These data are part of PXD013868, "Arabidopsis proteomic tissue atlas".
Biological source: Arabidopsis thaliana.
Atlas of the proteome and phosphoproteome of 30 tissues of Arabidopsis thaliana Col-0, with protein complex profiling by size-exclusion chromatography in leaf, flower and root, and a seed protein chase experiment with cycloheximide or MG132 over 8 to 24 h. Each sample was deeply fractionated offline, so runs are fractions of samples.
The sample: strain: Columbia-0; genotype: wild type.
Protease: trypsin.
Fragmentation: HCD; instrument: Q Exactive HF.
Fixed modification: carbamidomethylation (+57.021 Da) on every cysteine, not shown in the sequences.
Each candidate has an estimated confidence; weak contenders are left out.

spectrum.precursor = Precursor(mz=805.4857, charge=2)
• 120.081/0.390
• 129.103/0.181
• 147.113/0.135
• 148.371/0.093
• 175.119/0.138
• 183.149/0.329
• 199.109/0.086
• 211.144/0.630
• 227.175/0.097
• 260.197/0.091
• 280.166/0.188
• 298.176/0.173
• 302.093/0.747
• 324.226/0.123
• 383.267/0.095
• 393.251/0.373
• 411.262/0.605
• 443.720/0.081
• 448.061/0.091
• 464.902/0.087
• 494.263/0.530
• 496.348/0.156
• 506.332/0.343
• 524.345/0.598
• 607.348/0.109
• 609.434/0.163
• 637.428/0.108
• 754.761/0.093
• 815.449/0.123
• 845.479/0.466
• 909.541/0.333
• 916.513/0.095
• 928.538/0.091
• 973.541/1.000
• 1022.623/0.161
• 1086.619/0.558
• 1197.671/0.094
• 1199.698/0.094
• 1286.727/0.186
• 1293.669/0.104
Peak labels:
| m/z | ion |
|---|---|
| 147.11 | y1 |
| 260.20 | y2 |
| 845.48 | y7 |
| 916.51 | y8 |
| 973.54 | y9 |
| 1086.62 | y10 |
| 1199.70 | y11 |
| 1286.73 | y12 |
| 211.14 | b2 |
| 324.23 | b3 |
| 411.26 | b4 |
| 524.35 | b5 |
| 637.43 | b6 |
| 129.10 | y1-H2O |
| 909.54 | y9-CH4SO |
| 1022.62 | y10-CH4SO |
| 393.25 | b4-H2O |
| 506.33 | b5-H2O |
| 183.15 | a2 |
| 383.27 | a4 |
| 496.35 | a5 |
| 609.43 | a6 |
| 227.18 | internal LI |
| 280.17 | internal PLS-H2O |
| 298.18 | internal PLS |
Possible sequences:
1. LPLSLIGAPLEM[Oxidation]VLK (99%)
Mods: oxidation on M12; Elemental formula: C75H132N16O20S; Monoisotopic mass: 1608.9525 Da; Error: +2.7 ppm; Intensity explained: 72%; Precursor neutral mass: 1608.957 Da; Residues whose order the peaks leave open: L1-P2, P9-V13